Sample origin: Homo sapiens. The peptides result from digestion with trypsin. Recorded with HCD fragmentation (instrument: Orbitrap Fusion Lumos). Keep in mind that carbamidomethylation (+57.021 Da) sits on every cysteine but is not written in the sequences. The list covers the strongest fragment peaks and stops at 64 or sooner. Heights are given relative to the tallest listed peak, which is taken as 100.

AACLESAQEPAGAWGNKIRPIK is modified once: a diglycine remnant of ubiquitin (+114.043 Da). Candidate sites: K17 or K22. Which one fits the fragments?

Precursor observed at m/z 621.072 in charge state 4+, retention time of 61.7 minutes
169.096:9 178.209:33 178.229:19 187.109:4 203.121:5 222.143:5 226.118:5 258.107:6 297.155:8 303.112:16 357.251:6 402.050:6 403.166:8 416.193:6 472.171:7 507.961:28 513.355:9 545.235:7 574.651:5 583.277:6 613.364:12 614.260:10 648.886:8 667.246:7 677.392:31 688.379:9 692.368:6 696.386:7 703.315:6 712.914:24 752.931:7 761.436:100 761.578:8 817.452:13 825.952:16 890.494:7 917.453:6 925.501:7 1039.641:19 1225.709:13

It sits on K17: AACLESAQEPAGAWGNK[GG]IRPIK. The signal assigned to y3 at 357.251 and y4 at 513.355 is compatible with K17 and not with K22.

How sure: 99%
Explained peaks: 169.096 -> int. PA, 226.118 -> int. PAG, 258.107 -> int. QE, 297.155 -> int. PAGA, 303.112 -> b3, 357.251 -> y3, 403.166 -> int. CLE, 416.193 -> b4, 507.961 -> y13^3+, 513.355 -> y4, 545.235 -> b5, 613.364 -> y9^2+, 614.260 -> b6-H2O, 648.886 -> y10^2+, 677.392 -> y11^2+, 703.315 -> b7, 712.914 -> y12^2+, 752.931 -> y13-NH3^2+, 761.436 -> y13^2+, 817.452 -> y14-NH3^2+, 825.952 -> y14^2+, 925.501 -> y16^2+, 1039.641 -> y8, 1225.709 -> y9